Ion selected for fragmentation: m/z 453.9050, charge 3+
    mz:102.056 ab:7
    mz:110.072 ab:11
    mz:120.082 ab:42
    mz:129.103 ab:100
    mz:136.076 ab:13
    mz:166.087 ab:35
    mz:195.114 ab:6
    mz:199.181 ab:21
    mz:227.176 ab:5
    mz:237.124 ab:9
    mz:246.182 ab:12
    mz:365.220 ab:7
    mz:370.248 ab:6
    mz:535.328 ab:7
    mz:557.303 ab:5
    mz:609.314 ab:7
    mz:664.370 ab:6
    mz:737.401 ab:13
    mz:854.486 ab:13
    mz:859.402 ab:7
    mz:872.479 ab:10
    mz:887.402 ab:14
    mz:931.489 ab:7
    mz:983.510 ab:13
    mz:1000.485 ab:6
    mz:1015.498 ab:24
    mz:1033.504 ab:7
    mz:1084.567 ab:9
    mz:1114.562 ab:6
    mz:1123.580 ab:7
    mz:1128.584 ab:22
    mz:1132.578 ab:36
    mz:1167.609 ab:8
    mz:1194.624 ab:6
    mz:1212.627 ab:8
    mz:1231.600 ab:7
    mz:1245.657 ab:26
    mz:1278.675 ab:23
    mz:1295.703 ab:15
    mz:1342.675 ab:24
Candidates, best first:
1. KM[+15.9949]YKEEGLKAF (99%)
Elemental formula: C62H98N14O18S
Mass error: +2.0 ppm
Bond coverage: 7 of 10
Species: Homo sapiens
Stretches of unproven order: Y3-E5, G7-L8
Annotated peaks: Imm-E = 102.06; Imm-F = 120.08; Imm-Y = 136.08; y1 = 166.09; y2 = 237.12; y3 = 365.22; int GLKA = 370.25; y5 = 535.33; y6 = 664.37; b8-CH4SO = 931.49; y9 = 1084.57; b9 = 1123.58; y10-CH4SO = 1167.61; b10 = 1194.62; y10 = 1231.60

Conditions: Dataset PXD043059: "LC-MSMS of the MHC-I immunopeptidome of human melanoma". Sample: Homo sapiens. Recorded for this sample: extract: MHC class I immunoprecipitated peptides. Data were acquired on peptides that had not been treated with a protease. Instrument of acquisition: orbitrap.